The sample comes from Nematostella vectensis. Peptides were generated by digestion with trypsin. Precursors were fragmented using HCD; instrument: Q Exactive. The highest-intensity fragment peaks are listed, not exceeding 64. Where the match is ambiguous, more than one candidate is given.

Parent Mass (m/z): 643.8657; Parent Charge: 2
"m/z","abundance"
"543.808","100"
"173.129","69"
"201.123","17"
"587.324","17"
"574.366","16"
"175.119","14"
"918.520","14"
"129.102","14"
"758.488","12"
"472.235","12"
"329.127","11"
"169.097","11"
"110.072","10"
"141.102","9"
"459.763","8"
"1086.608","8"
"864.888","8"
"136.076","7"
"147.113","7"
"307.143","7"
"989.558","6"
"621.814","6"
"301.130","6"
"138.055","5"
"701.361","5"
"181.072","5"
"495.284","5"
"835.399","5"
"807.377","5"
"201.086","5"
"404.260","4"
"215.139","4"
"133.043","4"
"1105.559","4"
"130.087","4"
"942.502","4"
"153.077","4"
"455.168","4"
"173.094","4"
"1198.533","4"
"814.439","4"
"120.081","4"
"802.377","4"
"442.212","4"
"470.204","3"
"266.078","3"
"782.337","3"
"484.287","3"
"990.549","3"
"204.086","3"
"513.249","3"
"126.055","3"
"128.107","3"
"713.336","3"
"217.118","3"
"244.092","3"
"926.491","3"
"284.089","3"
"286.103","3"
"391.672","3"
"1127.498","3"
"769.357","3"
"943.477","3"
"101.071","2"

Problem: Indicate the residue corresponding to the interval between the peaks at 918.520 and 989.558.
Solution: The interval measures 71.038 and matches alanine (A), residue mass 71.037.

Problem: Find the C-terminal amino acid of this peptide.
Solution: Arginine, symbol R.

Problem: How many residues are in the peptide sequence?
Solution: 12 amino acid residues.

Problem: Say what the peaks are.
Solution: 543.808 (y_10++) | 173.129 (a_2+) | 201.123 (b_2+) | 587.324 (y_11++) | 574.366 (y_5+) | 175.119 (y_1+) | 918.520 (y_8+) | 758.488 (y_7+) | 329.127 (int PAC(+57.02)) | 169.097 (int PA) | 141.102 (int PA-CO) | 459.763 (y_8++) | 1086.608 (y_10+) | 989.558 (y_9+) | 495.284 (y_9++) | 404.260 (y_3+) | 215.139 (int IT) | 133.043 (immonium C(cam)) | 442.212 (int PAC(+57.02)L) | 513.249 (int PAC(+57.02)LA)

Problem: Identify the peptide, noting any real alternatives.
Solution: LSPAC(+57.02)LAGITKR, probability 99%

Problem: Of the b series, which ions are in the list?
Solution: b2.

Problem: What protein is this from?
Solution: EF-hand domain-containing protein (NEMVEDRAFT_v1g81972, A7RI54), residues 105 to 116.

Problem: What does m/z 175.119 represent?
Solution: You are looking at y_1+ at m/z 175.119, which corresponds to the last residue (R), charge 1+.